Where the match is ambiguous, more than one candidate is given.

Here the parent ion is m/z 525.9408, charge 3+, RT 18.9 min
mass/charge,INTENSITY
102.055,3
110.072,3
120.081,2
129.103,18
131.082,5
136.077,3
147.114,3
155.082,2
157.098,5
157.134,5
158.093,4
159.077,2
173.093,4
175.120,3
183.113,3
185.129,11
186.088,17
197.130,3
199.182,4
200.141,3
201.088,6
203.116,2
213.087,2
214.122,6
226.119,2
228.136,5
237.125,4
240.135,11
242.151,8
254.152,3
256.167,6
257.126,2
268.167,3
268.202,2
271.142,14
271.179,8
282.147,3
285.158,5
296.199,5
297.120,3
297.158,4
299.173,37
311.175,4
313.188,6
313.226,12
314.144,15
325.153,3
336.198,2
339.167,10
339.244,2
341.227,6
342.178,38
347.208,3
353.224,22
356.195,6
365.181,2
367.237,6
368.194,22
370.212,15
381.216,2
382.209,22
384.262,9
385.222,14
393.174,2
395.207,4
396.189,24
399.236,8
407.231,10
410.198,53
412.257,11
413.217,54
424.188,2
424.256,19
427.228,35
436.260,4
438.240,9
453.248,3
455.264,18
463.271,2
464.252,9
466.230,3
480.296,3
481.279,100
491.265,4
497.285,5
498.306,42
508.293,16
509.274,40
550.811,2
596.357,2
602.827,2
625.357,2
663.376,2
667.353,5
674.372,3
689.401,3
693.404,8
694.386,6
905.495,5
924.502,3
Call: AELIDEPDPVAAAHK
Confidence: 90%
Elemental formula: C69H110N18O24 | Explained intensity: 6% | Bonds covered: 6 of 14 | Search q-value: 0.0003 | Residues whose order the peaks leave open: A1-E2, L3-E6, P7-D8, A11-H14
Peak labels: immonium E at 102.06, immonium H at 110.07, y1-H2O at 129.10, y1 at 147.11, a2 at 173.09, b2 at 201.09, y7^2 at 347.21, y9^2 at 453.25, y5 at 497.29, y6 at 596.36, y7 at 693.40, y9 at 905.50

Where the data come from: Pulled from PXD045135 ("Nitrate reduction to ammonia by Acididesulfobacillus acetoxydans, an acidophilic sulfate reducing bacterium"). Organism(s): Acididesulfobacillus acetoxydans. Experimental condition: strain: DSM 29876; material: cells; medium: anoxic basal medium with glycerol and yeast extract; time: mid-exponential phase; treatment: sulfate as electron acceptor (20 mM sulfate). The digestion used trypsin. Instrument: Orbitrap Exploris 480; fragmentation: HCD.